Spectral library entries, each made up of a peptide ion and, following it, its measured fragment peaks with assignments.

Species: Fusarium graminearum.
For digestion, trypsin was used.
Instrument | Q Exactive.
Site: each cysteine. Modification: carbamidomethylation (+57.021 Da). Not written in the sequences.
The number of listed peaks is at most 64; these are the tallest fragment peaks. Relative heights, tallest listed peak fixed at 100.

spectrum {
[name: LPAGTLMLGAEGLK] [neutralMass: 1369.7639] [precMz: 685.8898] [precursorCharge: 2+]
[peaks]
98.061   6
101.072   5
102.056   6 <E immonium>
110.072   10
120.081   21
129.103   22 <y1-18>
130.087   16 <y1-17>
136.076   7
141.103   49 <internal-PA-28>
147.113   31 <y1>
169.098   53 <internal-PA>
175.119   8
178.054   5
183.150   58 <a2>
187.072   6 <internal-EG>
187.145   5 <internal-TL-28>
201.088   5 <internal-AE>
201.124   6
210.025   18
211.145   51 <b2>
215.140   6 <internal-TL>
226.119   36 <internal-PAG>
230.114   5 <internal-AGT>
254.153   6
258.109   6 <internal-GAE>
260.198   8 <y2>
282.183   12 <b3>
283.140   5
297.192   5
299.173   6
309.157   26
317.220   30 <y3>
327.167   27 <internal-PAGT>
339.204   8 <b4>
394.247   5
412.257   10 <a5>
422.241   24 <b5-18>
440.251   19 <b5>
446.263   16 <y4>
495.295   7
517.298   11 <y5>
525.340   7
571.294   13 <internal-PAGTLM>
574.322   60 <y6>
584.287   6
620.344   33 <y13-18(2+)>
626.425   5
629.349   100 <y13(2+)>
644.346   5
656.381   5
666.365   8 <b7-18>
677.388   5
697.368   6
768.405   6
818.446   69 <y8>
925.492   6
931.532   50 <y9>
1032.580   25 <y10>
1071.587   11 <y11-18>
1089.599   78 <y11>
1111.579   7 <b12>
1142.610   7
1160.640   88 <y12>
1257.694   20 <y13>
}
Est. probability: 99%

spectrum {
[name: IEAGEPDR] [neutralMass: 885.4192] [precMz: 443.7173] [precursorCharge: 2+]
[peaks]
69.071   3
70.066   4 <P immonium>
72.082   1
84.045   1 <E-18 immonium>
84.082   2
86.097   100 <L/I immonium>
92.283   1
98.061   1
102.056   8 <E immonium>
112.088   2 <R-17 immonium>
129.103   2
170.118   1
175.120   19 <y1>
183.077   1
187.072   4 <internal-GE>
197.130   1
213.088   2 <internal-PD>
215.140   39 <a2>
230.115   2
243.135   23 <b2>
258.109   1 <internal-EAG>
273.120   1 <y2-17>
314.172   1 <b3>
327.168   1
359.030   2
370.173   10 <y3-17>
387.200   21 <y3>
516.246   2 <y4>
573.265   12 <y5>
644.302   47 <y6>
755.332   2 <y7-18>
773.345   13 <y7>
}
Est. probability: 99%

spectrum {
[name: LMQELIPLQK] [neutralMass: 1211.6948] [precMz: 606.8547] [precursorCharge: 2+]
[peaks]
84.045   10 <E-18 immonium>
84.081   5 <K-17 immonium>
86.097   44 <L/I immonium>
101.072   20 <Q immonium>
104.054   9 <M immonium>
120.081   3
124.113   3
129.103   7 <y1-18>
130.087   5 <y1-17>
147.113   7 <y1>
149.075   3
169.134   44
175.120   2
183.150   5 <internal-IP-28>
187.145   3
197.129   6
199.181   4 <internal-LI-28>
211.145   5 <internal-IP>
213.087   3
215.140   2 <internal-EL-28>
217.138   34 <a2>
225.043   3
227.176   4 <internal-LI>
230.113   4 <internal-QE-28>
239.096   3
240.135   2
241.082   3
243.135   2 <internal-EL>
244.166   2
245.132   9 <b2>
257.162   7 <y2-18>
258.109   9 <internal-QE>
258.145   12 <y2-17>
260.107   7 <internal-MQ>
275.172   12 <y2>
326.172   2
339.203   17 <internal-PLQ>
353.182   3 <internal-QEL-18>
354.167   6
356.219   2 <internal-ELI>
357.214   2
371.194   9 <internal-QEL>
373.192   5 <b3>
388.258   4 <y3>
389.150   6 <internal-MQE>
438.273   2
439.256   3
466.268   4
467.249   2
468.282   2 <y4-17>
475.789   13 <y8-18(2+)>
484.281   3 <internal-QELI>
485.310   100 <y4>
502.235   7 <b4>
598.395   14 <y5>
615.321   3 <b5>
676.409   2
690.324   3
690.828   3
711.480   9 <y6>
822.501   2
840.519   11 <y7>
951.557   8 <y8-17>
968.581   8 <y8>
}
Est. probability: 99%